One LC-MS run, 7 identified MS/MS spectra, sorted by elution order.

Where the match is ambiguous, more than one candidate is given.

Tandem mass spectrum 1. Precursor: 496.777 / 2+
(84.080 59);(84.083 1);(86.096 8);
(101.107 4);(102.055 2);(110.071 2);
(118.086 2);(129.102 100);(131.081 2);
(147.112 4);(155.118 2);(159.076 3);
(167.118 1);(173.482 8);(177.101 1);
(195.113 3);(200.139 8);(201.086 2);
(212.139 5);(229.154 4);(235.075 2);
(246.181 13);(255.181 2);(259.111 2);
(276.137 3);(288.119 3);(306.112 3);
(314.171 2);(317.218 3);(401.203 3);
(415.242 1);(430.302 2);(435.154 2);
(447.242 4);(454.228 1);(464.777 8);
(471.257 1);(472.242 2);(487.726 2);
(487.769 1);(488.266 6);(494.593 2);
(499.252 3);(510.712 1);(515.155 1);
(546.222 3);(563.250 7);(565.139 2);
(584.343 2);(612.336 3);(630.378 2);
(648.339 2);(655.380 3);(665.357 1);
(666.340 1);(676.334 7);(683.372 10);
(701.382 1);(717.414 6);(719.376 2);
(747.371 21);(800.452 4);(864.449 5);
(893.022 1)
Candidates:
* KM[+15.9949]SAELAKV, 99%
Modified residues: oxidation on M2
Calculated monoisotopic mass: 991.5372 Da
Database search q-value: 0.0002
Fragment ions: 84.080 imm. K-17, 86.096 imm. L/I, 101.107 a1, 102.055 imm. E, 118.086 y1, 212.139 b2-64, 229.154 y2-17, 246.181 y2, 259.111 b2-17, 276.137 b2, 288.119 int(SAE), 306.112 int(M[+15.9949]SA), 314.171 int(AEL), 317.218 y3, 401.203 int(SAEL), 430.302 y4, 435.154 int(M[+15.9949]SAE), 464.777 precursor-64^2, 487.769 precursor-18^2, 488.266 precursor-17^2, 499.252 b5-64, 546.222 b5-17, 563.250 b5, 612.336 b6-64, 630.378 y6, 648.339 a6, 676.334 b6, 683.372 b7-64, 717.414 y7, 719.376 a7, 747.371 b7, 800.452 y8-64, 864.449 y8

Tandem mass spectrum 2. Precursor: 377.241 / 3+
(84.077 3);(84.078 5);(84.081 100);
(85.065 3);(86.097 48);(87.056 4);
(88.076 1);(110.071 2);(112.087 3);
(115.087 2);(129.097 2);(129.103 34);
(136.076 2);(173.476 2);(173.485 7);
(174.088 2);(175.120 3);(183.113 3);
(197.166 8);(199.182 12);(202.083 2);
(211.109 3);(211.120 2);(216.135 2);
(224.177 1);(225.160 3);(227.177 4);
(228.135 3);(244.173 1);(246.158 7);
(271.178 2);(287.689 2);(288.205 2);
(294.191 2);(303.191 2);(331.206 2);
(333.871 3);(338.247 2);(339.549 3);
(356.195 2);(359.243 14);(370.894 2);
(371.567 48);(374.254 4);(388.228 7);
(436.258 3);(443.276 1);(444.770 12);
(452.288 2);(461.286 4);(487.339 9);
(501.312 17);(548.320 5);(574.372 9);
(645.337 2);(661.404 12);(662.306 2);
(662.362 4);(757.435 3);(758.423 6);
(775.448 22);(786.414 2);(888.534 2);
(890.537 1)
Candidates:
* KLLNSSKARL, 99%
Modified residues: none
Calculated monoisotopic mass: 1128.6979 Da
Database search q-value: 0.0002
Fragment ions: 84.081 imm. K-17, 86.097 imm. L/I, 87.056 imm. N, 112.087 imm. R-17, 174.088 int(NS-28), 199.182 int(LL-28), 202.083 int(NS), 216.135 int(SK), 224.177 b2-18, 225.160 b2-17, 227.177 int(LL), 228.135 int(LN), 244.173 y4^2, 271.178 y2-17, 287.689 y5^2, 288.205 y2, 331.206 y6^2, 338.247 b3-17, 359.243 y3, 371.567 precursor-17^3, 388.228 y7^2, 436.258 y8-17^2, 443.276 int(SKAR), 444.770 y8^2, 452.288 b4-17, 487.339 y4, 501.312 y9^2, 574.372 y5, 661.404 y6, 757.435 y7-18, 758.423 y7-17, 775.448 y7, 888.534 y8

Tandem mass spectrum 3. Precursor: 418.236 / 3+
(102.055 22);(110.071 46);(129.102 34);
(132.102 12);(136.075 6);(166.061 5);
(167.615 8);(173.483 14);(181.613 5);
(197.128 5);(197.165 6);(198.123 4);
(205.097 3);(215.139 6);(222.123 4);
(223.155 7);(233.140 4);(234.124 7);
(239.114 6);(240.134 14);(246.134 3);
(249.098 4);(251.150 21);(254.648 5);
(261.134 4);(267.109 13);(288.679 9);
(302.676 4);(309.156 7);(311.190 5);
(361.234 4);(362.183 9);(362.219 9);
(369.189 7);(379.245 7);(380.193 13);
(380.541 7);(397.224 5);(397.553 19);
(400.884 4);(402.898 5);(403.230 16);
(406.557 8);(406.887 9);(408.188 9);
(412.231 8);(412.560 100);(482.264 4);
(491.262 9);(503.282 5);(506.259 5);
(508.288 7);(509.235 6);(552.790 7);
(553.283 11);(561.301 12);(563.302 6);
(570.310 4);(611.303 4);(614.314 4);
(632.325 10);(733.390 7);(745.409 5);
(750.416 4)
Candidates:
* KLHELEKENL, 99%
Modified residues: none
Calculated monoisotopic mass: 1251.6823 Da
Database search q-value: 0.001
Fragment ions: 102.055 imm. E, 110.071 imm. H, 132.102 y1, 181.613 b3-17^2, 223.155 int(LH-28), 239.114 int(HE-28), 246.134 b4-17^2, 249.098 int(HE-18), 251.150 int(LH), 254.648 b4^2, 267.109 int(HE), 302.676 b5-17^2, 311.190 b5^2, 361.234 b3-18, 362.183 int(LHE-18), 362.219 b3-17, 379.245 b3, 380.193 int(LHE), 412.231 precursor-18^3, 412.560 precursor-17^3, 491.262 b4-17, 503.282 y4, 506.259 y8^2, 508.288 b4, 509.235 int(HELE), 552.790 b9-17^2, 561.301 b9^2, 614.314 y5-18, 632.325 y5, 733.390 b6-17, 745.409 y6, 750.416 b6

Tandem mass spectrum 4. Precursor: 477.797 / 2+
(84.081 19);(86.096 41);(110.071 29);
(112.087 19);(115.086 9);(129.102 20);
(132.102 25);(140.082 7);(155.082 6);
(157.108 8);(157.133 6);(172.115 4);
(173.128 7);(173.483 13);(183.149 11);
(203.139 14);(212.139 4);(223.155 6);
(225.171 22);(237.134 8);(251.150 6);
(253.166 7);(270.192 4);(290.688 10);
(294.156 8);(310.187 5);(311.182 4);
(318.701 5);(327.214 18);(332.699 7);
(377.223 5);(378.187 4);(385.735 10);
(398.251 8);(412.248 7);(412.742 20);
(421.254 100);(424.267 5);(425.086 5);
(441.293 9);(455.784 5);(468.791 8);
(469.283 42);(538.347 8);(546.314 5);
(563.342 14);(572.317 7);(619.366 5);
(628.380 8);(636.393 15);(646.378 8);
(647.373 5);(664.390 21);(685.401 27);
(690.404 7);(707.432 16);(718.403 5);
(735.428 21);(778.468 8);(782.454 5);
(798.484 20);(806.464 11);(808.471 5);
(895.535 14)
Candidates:
* RLGPRTAAL, 99%
Modified residues: none
Calculated monoisotopic mass: 953.5770 Da
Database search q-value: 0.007
Fragment ions: 86.096 imm. L/I, 112.087 imm. R-17, 132.102 y1, 203.139 y2, 253.166 b2-17, 270.192 b2, 290.688 b5^2, 310.187 b3-17, 311.182 int(GPR), 327.214 b3, 332.699 b6-17^2, 412.248 b8^2, 424.267 b4, 468.791 precursor-18^2, 469.283 precursor-17^2, 563.342 b5-17, 628.380 y6, 664.390 b6-17, 685.401 y7, 735.428 b7-17, 798.484 y8, 806.464 b8-17

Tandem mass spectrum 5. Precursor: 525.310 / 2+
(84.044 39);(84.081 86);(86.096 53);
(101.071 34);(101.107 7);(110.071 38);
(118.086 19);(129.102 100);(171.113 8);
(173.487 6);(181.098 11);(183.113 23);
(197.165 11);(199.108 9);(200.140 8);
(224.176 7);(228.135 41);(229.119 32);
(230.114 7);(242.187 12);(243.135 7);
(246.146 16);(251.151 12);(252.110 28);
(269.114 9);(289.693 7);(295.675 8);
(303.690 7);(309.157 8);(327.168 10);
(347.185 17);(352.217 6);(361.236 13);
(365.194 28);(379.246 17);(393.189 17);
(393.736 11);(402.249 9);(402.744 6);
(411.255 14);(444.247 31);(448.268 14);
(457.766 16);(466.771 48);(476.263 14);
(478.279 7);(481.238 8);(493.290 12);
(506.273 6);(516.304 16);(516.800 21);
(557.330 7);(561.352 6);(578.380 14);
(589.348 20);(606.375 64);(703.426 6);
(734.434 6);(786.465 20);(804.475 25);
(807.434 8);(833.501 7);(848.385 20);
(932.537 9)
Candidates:
* KLHNLPTQV, 99%
Modified residues: none
Calculated monoisotopic mass: 1048.6029 Da
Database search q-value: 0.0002
Fragment ions: 84.044 imm. Q-17, 84.081 imm. K-17, 86.096 imm. L/I, 101.071 imm. Q, 101.107 a1, 110.071 imm. H, 118.086 y1, 171.113 int(PT-28), 181.098 int(PT-18), 199.108 int(PT), 224.176 b2-18, 228.135 y2-18, 229.119 y2-17, 230.114 int(TQ), 242.187 b2, 246.146 y2, 251.151 int(LH), 252.110 int(HN), 303.690 b5^2, 309.157 int(PTQ-18), 327.168 int(PTQ), 352.217 b6^2, 361.236 b3-18, 365.194 int(LHN), 379.246 b3, 393.736 b7-18^2, 402.744 b7^2, 444.247 y4, 457.766 b8-18^2, 466.771 b8^2, 476.263 b4-17, 478.279 int(LHNL), 493.290 b4, 516.304 precursor-18^2, 516.800 precursor-17^2, 557.330 y5, 578.380 a5, 589.348 b5-17, 606.375 b5, 703.426 b6, 786.465 b7-18, 804.475 b7, 932.537 b8

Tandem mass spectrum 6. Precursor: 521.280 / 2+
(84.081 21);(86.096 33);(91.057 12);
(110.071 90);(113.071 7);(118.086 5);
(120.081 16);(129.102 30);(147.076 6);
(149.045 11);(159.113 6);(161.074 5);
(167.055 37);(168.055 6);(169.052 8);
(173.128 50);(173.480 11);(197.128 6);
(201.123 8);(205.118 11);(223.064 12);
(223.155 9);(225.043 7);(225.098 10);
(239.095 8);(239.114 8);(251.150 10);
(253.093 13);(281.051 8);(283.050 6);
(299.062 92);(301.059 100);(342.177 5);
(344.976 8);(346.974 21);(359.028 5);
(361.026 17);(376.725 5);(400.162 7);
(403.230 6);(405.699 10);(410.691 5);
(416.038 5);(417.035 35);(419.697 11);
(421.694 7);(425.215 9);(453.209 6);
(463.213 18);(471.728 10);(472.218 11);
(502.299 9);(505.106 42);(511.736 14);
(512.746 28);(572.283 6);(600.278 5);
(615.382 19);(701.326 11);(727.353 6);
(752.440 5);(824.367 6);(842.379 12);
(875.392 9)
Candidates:
* GMTHIVREV, 99%
Modified residues: none
Calculated monoisotopic mass: 1040.5437 Da
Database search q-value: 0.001
Fragment ions: 86.096 imm. L/I, 110.071 imm. H, 118.086 y1, 161.074 a2, 376.725 y6^2, 403.230 y3, 502.299 y4, 615.382 y5, 752.440 y6

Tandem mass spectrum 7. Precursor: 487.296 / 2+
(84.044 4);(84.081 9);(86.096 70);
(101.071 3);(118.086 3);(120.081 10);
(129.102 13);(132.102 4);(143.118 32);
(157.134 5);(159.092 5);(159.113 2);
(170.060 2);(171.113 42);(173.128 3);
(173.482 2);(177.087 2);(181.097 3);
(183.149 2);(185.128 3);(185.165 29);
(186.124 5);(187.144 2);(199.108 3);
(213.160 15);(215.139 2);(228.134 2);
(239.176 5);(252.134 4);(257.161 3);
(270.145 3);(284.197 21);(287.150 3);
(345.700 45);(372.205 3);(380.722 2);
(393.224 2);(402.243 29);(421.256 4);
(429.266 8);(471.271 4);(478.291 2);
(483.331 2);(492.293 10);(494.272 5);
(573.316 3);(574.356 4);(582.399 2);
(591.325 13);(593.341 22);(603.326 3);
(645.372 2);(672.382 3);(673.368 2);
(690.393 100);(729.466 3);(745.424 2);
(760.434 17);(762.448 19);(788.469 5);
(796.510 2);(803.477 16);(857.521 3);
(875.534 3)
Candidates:
* AVLPTAFRV, 99%
Modified residues: none
Calculated monoisotopic mass: 972.5757 Da
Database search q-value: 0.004
Fragment ions: 86.096 imm. L/I, 118.086 y1, 120.081 imm. F, 143.118 a2, 171.113 b2, 181.097 int(PT-18), 199.108 int(PT), 252.134 int(PTA-18), 257.161 y2-17, 270.145 int(PTA), 284.197 b3, 345.700 y6^2, 402.243 y7^2, 421.256 y3, 478.291 precursor-18^2, 492.293 y4, 573.316 int(PTAFR), 593.341 y5, 672.382 y6-18, 673.368 y6-17, 690.393 y6, 803.477 y7
Likely interfering peptide: VLGKLAFQV (2+, m/z 487.81): 213.160 b2, 582.399 b6, 729.466 b7, 762.448 y7, 857.521 b8, 875.534 y8

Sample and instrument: The material is from Homo sapiens. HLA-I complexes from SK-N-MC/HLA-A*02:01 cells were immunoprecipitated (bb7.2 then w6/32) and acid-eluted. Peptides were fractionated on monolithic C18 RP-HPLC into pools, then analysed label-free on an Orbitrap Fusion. Sample conditions: run type: fraction series; strain: SK-N-MC expressing HLA-A*02:01; material: cells; health: Ewing sarcoma; treatment: interferon gamma; dose: 100 IU/mL; time: 24 h; extract: HLA class I peptides (bb7.2 immunoprecipitation); fraction: 5. The analysis was done without digesting the sample with a protease. The spectra come from Orbitrap Fusion, and fragmentation was by HCD.